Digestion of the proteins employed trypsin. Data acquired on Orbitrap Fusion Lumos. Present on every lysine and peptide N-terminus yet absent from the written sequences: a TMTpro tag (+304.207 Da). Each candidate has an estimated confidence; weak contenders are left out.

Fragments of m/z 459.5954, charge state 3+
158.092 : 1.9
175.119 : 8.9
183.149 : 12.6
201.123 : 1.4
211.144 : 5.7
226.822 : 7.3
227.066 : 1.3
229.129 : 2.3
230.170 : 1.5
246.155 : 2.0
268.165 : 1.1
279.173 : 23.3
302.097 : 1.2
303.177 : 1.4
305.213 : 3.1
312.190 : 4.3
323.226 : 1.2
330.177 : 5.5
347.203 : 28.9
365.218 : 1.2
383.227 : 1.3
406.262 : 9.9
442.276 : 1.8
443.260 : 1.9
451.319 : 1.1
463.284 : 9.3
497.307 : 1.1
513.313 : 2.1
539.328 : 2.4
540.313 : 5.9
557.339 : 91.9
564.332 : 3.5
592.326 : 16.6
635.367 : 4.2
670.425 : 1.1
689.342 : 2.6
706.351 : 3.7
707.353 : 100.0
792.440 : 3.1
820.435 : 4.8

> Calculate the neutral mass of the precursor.
Take the m/z, subtract 1.00728, multiply what remains by 3, and you get 1375.764 Da.

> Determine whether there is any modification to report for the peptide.
No, none.

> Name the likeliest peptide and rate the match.
#1 TGEDIPITAR [99%]

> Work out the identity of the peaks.
y1 at 175.119; y2 at 246.155; y3 at 347.203; y5 at 557.339; y5²⁺ at 279.173; y6 at 670.425; b1 at 406.262; b2 at 463.284; b3 at 592.326; b4 at 707.353; b5 at 820.435; y1-NH3 at 158.092; y2-NH3 at 229.129; y3-NH3 at 330.177; y4-H2O at 442.276; y4-NH3 at 443.260; y5-H2O at 539.328; y5-NH3 at 540.313; b4-H2O at 689.342; a3 at 564.332; a5 at 792.440; internal IP-CO at 183.149; internal IP at 211.144; internal GED at 302.097; internal PIT at 312.190; internal PITA at 383.227; cleaved tag at 305.213

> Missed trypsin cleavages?
Count: 0.

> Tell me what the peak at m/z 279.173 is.
mz=279.173; ion=y5²⁺; description=the last 5 residues (PITAR), charge 2+

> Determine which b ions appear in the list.
b1, b2, b3, b4 and b5.